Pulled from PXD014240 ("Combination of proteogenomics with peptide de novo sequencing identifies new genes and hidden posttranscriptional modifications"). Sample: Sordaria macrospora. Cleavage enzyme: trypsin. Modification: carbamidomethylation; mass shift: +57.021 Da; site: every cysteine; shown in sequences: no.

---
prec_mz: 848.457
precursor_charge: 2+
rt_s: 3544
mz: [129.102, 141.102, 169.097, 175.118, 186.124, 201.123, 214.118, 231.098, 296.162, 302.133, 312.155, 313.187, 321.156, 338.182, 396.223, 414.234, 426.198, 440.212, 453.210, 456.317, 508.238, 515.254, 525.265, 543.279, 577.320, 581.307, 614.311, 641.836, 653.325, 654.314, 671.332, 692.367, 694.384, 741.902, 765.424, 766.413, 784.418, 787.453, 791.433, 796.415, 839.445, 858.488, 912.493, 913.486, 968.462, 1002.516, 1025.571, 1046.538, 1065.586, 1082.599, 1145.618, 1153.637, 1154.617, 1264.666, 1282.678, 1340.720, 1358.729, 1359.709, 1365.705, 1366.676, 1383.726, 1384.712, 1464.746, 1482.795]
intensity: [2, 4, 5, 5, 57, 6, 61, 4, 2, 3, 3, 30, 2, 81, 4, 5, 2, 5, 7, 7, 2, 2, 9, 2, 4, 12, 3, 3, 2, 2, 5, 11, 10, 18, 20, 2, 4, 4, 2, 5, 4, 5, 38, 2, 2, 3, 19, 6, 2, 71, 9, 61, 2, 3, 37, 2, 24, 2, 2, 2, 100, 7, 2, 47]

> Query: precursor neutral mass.
In daltons, 1694.899, from (m/z − 1.00728) × 2.

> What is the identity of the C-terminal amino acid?
Arginine, R.

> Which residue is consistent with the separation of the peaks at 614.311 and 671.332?
Difference 57.021, in line with glycine (G) (residue mass 57.021).

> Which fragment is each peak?
175.118 y1, 186.124 a2, 201.123 int(VT), 214.118 b2, 231.098 int(TE), 296.162 b3-NH3, 302.133 int(TEA), 313.187 b3, 321.156 y2-NH3, 338.182 y2, 396.223 b4-H2O, 414.234 b4, 453.210 y3, 525.265 b5-H2O, 543.279 b5, 577.320 y10 2+, 581.307 y4, 614.311 b6, 641.836 y11 2+, 653.325 b7-H2O, 654.314 b7-NH3, 671.332 b7, 692.367 y12 2+, 694.384 y5, 741.902 y13 2+, 765.424 y6, 766.413 b8-H2O, 784.418 b8, 791.433 y14 2+, 839.445 precursor-H2O 2+, 912.493 y7, 913.486 b9-H2O, 1002.516 b10, 1025.571 y8, 1082.599 y9, 1153.637 y10, 1264.666 y11-H2O, 1282.678 y11, 1340.720 b13-H2O, 1358.729 b13, 1365.705 y12-H2O, 1383.726 y12, 1482.795 y13

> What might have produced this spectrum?
NVVTEAGLFAIKDYR [0.99]

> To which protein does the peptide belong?
AAA+ ATPase domain-containing protein (SMACR_00315, A0A8S9A1C7), residues 346 to 360.

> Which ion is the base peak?
Peak at m/z 1383.726, assigned y12: the last 12 residues (TEAGLFAIKDYR), charge 1+.

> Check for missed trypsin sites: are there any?
1, on the C-terminal side of K12.